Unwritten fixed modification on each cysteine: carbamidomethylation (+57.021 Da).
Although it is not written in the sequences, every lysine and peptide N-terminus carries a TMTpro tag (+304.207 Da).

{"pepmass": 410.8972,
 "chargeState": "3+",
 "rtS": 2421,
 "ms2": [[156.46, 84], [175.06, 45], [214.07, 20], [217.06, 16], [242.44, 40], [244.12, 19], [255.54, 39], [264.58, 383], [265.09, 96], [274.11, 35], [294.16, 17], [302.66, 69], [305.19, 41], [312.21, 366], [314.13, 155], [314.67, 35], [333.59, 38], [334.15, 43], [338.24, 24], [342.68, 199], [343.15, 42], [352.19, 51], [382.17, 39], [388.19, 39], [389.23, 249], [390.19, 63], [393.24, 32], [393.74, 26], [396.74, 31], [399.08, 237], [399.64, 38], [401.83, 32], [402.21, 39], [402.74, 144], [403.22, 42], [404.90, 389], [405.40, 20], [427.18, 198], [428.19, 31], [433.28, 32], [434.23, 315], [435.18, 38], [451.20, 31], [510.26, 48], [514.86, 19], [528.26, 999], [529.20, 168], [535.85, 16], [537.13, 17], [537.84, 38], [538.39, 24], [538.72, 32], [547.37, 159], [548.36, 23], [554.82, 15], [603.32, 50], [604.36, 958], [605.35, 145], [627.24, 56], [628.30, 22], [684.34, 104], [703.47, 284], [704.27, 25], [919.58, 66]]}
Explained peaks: 175.06 is y1 +R | 312.21 is y2 +H | 156.46 is y2^2+ | 427.18 is y3 +D | 214.07 is y3^2+ | 528.26 is y4 +T | 264.58 is y4^2+ | 627.24 is y5 +V | 314.13 is y5^2+ | 684.34 is y6 +G | 342.68 is y6^2+ | 399.08 is y7^2+ +L | 434.23 is b1 +E | 547.37 is b2 +L | 604.36 is b3 +G | 703.47 is b4 +V | 352.19 is b4^2+ | 402.74 is b5^2+ +T | 919.58 is b6 +D | 510.26 is y4-H2O | 393.74 is b5-H2O^2+ | 404.90 is precursor-H2O^3+ | 428.19 is y3 M+1 | 435.18 is b1 M+1 | 529.20 is y4 M+1 | 548.36 is b2 M+1 | 605.35 is b3 M+1 | 628.30 is y5 M+1 | 704.27 is b4 M+1
First choice: ELGVTDHR
Confidence in the match: 99%
Modifications: only the fixed ones
Molecular formula: C46[13C]7H88N14[15N]2O17
Monoisotopic mass: 1229.6689 Da
Intensity explained: 80%
Backbone bonds with an ion: 7 of 7
Protein: 1D-myo-inositol 2-acetamido-2-deoxy-alpha-D-glucopyranoside deacetylase (mshB, A0A291QEW4)
Observed mass: 1229.670 Da

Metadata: The sample was sourced from Streptomyces formicae. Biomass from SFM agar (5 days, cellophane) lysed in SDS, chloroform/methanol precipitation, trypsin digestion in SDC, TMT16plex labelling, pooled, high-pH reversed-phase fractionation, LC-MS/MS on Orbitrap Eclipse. Conditions of this sample: material: whole-cell biomass; medium: SFM agar; time: 5 days growth. Proteins were cut into peptides with trypsin. MS instrument: Orbitrap Eclipse | fragmentation: CID. The fragment scans are low resolution (about ±0.5 m/z).